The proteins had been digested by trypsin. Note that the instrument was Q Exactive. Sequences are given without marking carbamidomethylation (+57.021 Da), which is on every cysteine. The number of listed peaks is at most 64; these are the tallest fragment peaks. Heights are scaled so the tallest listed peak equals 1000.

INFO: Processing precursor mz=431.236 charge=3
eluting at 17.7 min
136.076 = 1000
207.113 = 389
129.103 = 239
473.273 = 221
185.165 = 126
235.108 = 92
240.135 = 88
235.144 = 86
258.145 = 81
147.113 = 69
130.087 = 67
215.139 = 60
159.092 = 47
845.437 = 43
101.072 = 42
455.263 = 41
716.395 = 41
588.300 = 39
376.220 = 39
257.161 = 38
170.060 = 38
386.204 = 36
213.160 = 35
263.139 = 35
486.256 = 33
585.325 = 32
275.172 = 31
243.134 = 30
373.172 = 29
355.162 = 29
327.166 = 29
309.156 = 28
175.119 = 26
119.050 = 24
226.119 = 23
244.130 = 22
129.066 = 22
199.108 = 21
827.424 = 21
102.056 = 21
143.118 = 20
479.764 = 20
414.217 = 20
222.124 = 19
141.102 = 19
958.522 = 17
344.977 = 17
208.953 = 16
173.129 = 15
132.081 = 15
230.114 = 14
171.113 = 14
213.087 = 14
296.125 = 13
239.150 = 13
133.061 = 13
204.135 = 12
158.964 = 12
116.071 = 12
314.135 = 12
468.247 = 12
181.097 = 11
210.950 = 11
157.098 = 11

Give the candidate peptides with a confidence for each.
#1 AYVLEKDPTQK: 0.99

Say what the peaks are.
136.076 -> Y immonium | 207.113 -> a2 | 129.103 -> y1-H2O | 473.273 -> y4 | 185.165 -> int. VL-CO | 235.108 -> b2 | 235.144 -> int. YV-CO | 258.145 -> y2-NH3 | 147.113 -> y1 | 130.087 -> y1-NH3 | 215.139 -> int. LE-CO | 845.437 -> y7 | 101.072 -> Q immonium | 455.263 -> y4-H2O | 716.395 -> y6 | 588.300 -> y5 | 376.220 -> y3 | 257.161 -> y2-H2O | 213.160 -> int. VL | 263.139 -> int. YV | 486.256 -> int. LEKD | 275.172 -> y2 | 243.134 -> int. LE | 373.172 -> int. EKD | 355.162 -> int. EKD-H2O | 327.166 -> int. PTQ | 309.156 -> int. PTQ-H2O | 244.130 -> int. KD | 199.108 -> int. PT | 827.424 -> y7-H2O | 102.056 -> E immonium | 479.764 -> y8²⁺ | 414.217 -> y7-H2O²⁺ | 958.522 -> y8 | 230.114 -> int. TQ | 171.113 -> int. PT-CO | 213.087 -> int. DP | 296.125 -> int. DPT-H2O | 314.135 -> int. DPT | 181.097 -> int. PT-H2O

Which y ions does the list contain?
y1, y2, y3, y4, y5, y6, y7 and y8.

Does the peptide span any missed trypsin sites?
1 found, after K6.